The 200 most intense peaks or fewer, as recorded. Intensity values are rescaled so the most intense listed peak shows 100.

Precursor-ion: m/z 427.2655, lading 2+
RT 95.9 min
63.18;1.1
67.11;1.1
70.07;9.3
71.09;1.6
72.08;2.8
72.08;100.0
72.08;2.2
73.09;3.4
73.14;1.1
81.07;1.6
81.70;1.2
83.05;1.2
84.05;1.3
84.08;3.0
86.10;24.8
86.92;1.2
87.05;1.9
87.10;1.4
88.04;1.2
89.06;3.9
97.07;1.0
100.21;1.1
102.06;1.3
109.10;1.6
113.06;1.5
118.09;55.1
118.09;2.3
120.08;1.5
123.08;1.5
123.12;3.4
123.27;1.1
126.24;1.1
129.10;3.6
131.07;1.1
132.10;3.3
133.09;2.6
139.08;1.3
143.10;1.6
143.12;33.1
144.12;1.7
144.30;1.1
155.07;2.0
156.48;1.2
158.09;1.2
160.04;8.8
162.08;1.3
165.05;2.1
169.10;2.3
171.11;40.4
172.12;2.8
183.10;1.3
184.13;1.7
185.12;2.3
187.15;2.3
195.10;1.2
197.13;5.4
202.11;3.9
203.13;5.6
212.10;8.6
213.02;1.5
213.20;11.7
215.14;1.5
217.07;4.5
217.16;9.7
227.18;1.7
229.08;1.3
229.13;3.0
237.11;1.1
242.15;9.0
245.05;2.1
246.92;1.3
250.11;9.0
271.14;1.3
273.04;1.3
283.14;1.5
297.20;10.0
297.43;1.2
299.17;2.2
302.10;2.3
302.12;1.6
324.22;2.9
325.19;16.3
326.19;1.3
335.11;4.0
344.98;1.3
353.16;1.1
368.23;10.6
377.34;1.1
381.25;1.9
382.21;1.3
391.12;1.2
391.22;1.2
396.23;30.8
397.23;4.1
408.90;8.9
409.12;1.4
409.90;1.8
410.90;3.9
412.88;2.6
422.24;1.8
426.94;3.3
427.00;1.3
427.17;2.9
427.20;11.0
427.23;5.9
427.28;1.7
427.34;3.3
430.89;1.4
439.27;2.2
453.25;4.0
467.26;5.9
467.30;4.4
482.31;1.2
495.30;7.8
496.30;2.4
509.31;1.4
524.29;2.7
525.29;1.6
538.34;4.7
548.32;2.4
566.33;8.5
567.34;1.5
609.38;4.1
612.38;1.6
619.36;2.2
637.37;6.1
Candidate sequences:
* GLAPGGLAVV [99%]
PTMs: none | Formula: C39H68N10O11 | Error: +11.2 ppm | Backbone bonds with an ion: 7 of 9 | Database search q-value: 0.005 | Protein match: Protein Wiz (WIZ, O95785) | Protein positions: 1482-1491 | Species: Homo sapiens | Stretches of unproven order: G1-L2, P4-G5
Annotated peaks: 70.07 immonium P, 72.08 immonium V, 86.10 immonium L/I, 87.10 immonium L/I isotope, 118.09 y1, 143.12 a2, 144.12 a2 isotope, 169.10 internal AP, 171.11 b2, 172.12 b2 isotope, 212.10 internal PGG, 217.16 y2, 242.15 b3, 283.14 internal APGG, 299.17 internal GGLA, 325.19 internal PGGL, 326.19 internal PGGL isotope, 368.23 a5, 396.23 b5, 397.23 b5 isotope, 453.25 b6, 495.30 internal PGGLAV, 496.30 internal PGGLAV isotope, 538.34 a7, 548.32 b7-H2O, 566.33 b7, 567.34 b7 isotope, 609.38 a8, 612.38 y7, 619.36 b8-H2O, 637.37 b8

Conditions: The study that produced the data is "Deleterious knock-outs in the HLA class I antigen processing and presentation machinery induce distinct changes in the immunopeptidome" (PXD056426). The material is from Homo sapiens. The sample: strain: HAP1; material: cultured cells; extract: HLA class I immunopeptides (W6/32 immunoprecipitation). Digestion protocol: none (no protease). Precursors were fragmented using HCD; instrument: Q Exactive HF.